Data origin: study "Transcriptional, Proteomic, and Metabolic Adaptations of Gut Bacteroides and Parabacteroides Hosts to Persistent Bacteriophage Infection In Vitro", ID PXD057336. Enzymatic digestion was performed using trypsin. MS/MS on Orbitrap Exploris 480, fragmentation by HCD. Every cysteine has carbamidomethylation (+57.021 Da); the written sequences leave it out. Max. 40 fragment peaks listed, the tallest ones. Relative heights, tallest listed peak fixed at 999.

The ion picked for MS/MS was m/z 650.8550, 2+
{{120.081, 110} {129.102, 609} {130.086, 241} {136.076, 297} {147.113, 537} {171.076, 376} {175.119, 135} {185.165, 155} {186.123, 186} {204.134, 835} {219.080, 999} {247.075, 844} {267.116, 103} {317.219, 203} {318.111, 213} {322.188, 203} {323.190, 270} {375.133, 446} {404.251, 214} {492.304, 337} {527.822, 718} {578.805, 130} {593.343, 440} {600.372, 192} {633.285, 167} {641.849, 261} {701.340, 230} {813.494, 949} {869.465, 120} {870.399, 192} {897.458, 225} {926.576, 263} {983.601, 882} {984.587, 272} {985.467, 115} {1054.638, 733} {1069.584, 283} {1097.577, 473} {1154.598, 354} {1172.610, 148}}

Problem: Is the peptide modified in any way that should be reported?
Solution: None to report.

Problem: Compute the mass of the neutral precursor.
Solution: Neutral mass = 2 × (m/z − 1.00728) = 1299.695 Da.

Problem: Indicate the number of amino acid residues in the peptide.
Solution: Length: 13 residues.

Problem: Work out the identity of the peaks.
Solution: y1 147.113, y2 204.134, y3 317.219, y4 404.251, y6 600.372, y8 813.494, y9 926.576, y10 983.601, y10^2 492.304, y11 1054.638, y11^2 527.822, y12^2 593.343, b2 247.075, b3 318.111, b4 375.133, b7 701.340, b9 897.458, b11 1097.577, b12 1154.598, y1-H2O 129.102, y1-NH3 130.086, y2-H2O 186.123, a2 219.080, a9 869.465, a11 1069.584, precursor-H2O^2 641.849

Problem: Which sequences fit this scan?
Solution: DMAGIGRPVSLGK
Estimated probability: 99%

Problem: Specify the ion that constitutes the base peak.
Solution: The signal at m/z 219.080 is annotated a2: the first 2 residues (DM), charge 1+, minus CO.

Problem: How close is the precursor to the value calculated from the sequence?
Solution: The calculated value is m/z 650.8557, and the resulting error is -1.1 ppm.

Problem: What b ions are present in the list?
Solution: b2, b3, b4, b7, b9, b11 and b12.

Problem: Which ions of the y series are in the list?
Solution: y1, y2, y3, y4, y6, y8, y9, y10, y11 and y12.